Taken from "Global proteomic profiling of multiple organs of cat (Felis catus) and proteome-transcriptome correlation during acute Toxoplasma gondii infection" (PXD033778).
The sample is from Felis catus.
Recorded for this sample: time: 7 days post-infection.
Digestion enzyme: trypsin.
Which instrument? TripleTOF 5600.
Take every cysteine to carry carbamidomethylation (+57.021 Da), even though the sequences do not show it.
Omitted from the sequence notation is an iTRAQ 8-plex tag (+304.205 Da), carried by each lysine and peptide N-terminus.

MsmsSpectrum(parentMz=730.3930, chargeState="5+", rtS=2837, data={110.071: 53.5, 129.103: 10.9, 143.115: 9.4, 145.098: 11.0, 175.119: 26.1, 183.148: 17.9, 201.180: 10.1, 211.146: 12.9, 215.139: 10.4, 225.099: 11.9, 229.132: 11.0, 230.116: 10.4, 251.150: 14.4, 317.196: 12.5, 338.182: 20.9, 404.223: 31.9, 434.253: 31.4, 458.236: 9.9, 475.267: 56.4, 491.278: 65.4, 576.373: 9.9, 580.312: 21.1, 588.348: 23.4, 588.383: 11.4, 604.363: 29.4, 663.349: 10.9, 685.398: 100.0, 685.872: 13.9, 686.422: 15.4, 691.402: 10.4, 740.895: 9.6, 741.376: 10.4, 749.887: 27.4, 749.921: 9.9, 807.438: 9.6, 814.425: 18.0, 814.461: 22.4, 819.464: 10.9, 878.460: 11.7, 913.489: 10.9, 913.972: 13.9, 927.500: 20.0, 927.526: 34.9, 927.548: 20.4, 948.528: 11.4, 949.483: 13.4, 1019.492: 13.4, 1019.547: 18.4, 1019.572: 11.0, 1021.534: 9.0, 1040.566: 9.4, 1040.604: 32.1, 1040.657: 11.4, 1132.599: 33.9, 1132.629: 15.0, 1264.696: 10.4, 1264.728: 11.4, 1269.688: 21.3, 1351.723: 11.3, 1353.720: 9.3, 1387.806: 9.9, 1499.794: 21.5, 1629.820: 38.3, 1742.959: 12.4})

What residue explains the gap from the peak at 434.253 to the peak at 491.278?
With a residue mass of 57.021, glycine (G) matches the gap of 57.025.

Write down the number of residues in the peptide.
The peptide has 31 residues.

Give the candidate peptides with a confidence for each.
EGISQEALHTQMLTAVQEISHLIEPLASAAR - 99%

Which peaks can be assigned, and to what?
110.071 immonium H; 175.119 y1; 183.148 internal PL-CO; 211.146 internal PL; 215.139 internal LT; 225.099 internal SH; 229.132 y2-NH3; 230.116 internal TQ; 251.150 internal LH; 317.196 y3; 338.182 internal ISH; 404.223 y4; 434.253 b1; 458.236 y5-NH3; 475.267 y5; 491.278 b2; 576.373 a3; 588.348 y6; 604.363 b3; 685.398 y7; 685.872 b10 2+; 691.402 b4; 740.895 b11-H2O 2+; 741.376 b11-NH3 2+; 749.887 b11 2+; 819.464 b5; 913.489 b14-H2O 2+; 913.972 b14-NH3 2+; 927.526 y9; 949.483 b15-NH3 2+; 1019.547 b7; 1040.604 y10; 1132.629 b8; 1264.696 y12; 1269.688 b9; 1353.720 b10-NH3; 1629.820 b12

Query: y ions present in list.
y1, y3, y4, y5, y6, y7, y9, y10 and y12.